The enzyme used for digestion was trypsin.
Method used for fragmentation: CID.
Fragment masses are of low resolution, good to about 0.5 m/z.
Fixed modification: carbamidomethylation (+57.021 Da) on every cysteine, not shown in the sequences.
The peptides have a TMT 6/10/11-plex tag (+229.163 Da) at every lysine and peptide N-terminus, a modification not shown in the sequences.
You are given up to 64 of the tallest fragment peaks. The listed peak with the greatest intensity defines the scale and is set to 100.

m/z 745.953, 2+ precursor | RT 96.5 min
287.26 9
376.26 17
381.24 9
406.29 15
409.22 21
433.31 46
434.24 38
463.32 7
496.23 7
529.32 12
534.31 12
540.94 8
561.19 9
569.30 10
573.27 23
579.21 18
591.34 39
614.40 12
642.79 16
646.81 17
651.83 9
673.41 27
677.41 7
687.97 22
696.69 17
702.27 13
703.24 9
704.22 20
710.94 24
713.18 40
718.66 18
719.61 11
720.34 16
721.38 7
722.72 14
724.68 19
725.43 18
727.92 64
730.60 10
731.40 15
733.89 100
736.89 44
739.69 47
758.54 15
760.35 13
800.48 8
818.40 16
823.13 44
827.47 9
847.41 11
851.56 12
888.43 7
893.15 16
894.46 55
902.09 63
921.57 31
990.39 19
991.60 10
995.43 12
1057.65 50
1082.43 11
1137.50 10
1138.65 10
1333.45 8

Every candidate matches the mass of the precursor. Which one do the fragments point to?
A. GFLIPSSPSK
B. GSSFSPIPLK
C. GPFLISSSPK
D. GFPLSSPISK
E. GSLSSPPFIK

Option D. b and y ions with a match: 6 for A, 2 for B, 3 for C, 12 for D and 4 for E.

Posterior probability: 99%
Interpreted peaks: y(1) 376.26, y(2) 463.32, y(4) 673.41, y(5) 760.35, y(6) 847.41, y(8) 1057.65, y(8)++ 529.32, b(1) 287.26, b(5) 731.40, b(6) 818.40, b(6)-H2O 800.48, a(2) 406.29, precursor-H2O++ 736.89